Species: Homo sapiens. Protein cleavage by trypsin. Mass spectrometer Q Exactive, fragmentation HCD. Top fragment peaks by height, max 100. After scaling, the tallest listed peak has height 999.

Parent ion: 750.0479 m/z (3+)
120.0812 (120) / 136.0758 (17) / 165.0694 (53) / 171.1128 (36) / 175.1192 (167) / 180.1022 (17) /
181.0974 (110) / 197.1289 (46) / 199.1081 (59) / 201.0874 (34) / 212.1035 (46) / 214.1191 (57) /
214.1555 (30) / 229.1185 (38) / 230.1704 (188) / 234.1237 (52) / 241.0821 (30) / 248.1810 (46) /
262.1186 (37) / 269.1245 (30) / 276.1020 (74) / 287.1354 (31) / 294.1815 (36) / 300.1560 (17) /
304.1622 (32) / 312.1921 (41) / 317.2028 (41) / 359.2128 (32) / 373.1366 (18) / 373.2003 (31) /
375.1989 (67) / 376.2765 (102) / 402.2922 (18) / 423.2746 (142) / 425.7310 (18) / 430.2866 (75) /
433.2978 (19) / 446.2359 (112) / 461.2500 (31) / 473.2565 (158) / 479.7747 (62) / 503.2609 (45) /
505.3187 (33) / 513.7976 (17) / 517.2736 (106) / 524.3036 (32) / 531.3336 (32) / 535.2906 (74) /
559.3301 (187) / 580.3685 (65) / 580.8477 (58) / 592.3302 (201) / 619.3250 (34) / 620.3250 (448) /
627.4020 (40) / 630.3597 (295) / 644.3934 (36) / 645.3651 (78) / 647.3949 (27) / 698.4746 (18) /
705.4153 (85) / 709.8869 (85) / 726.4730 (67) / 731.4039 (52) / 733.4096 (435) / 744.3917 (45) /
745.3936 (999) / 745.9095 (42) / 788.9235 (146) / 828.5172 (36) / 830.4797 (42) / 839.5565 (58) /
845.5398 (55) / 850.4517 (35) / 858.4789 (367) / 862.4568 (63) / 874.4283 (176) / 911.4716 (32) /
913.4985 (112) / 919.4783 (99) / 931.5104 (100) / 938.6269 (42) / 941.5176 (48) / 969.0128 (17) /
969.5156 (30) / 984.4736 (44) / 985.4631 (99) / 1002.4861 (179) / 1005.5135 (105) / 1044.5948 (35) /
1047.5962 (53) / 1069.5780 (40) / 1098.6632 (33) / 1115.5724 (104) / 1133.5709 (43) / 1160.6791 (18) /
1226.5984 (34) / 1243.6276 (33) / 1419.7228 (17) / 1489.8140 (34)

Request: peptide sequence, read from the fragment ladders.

Precursor record: m/z 750.0479 | charge 3+ | neutral mass 2247.122 Da.

y series, reading in from the C-terminus, initial value water plus a proton (19.018):
y1 175.1192: +156.1014 = R
y2 304.1622: +129.0430 = E
y3 375.1989: +71.0367 = A
y4 446.2359: +71.0370 = A
y5 517.2736: +71.0377 = A
y? 874.4283: +357.1547 = a gap, left open
y? 1002.4861: +128.0578 = Q
y? 1115.5724: +113.0863 = L/I
y? 1243.6276: +128.0552 = Q
MH+ exceeds the last y ion by 1004.50, corresponding to a gap, left open

For the b series, read from the N-terminus and start from a proton (1.007):
b1 317.2028: +316.1955 = S with the terminal +229.16
b2 430.2866: +113.0838 = L/I
b3 559.3301: +129.0435 = E
b? 745.3936: +186.0635 = tentatively W, or A + D, or E + G, order unknown
b? 858.4789: +113.0853 = L/I
b? 1005.5135: +147.0346 = M(+15.99)
b? 1133.5709: +128.0574 = Q

These steps get as far as [TMT6plex]-SLE<186.0635>LM[Oxidation]QLQ<357.1547>AAAER, leaving the gaps open. Read L as L or I.

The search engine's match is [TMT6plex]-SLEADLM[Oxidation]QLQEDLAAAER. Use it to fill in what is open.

Gap 186.0635 -> AD (186.064)
Gap 357.1547 -> EDL (357.154)
Peptide mass: 2247.126 Da (calculated).

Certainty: 0.99
Fragment ions: 175.1192 y1; 201.0874 int(EA); 214.1191 int(AAA); 229.1185 int(DL); 230.1704 tag ion; 276.1020 int(M[Oxidation]Q); 287.1354 y2-NH3; 300.1560 int(ADL); 304.1622 y2; 317.2028 b1; 373.1366 int(QED); 373.2003 y7 2+; 375.1989 y3; 402.2922 a2; 430.2866 b2; 446.2359 y4; 517.2736 y5; 531.3336 a3; 559.3301 b3; 745.3936 b5; 830.4797 a6; 858.4789 b6; 874.4283 y8; 941.5176 b7-CH4SO; 984.4736 y9-H2O; 985.4631 y9-NH3; 1002.4861 y9; 1005.5135 b7; 1069.5780 b8-CH4SO; 1115.5724 y10; 1133.5709 b8; 1226.5984 y11-NH3; 1243.6276 y11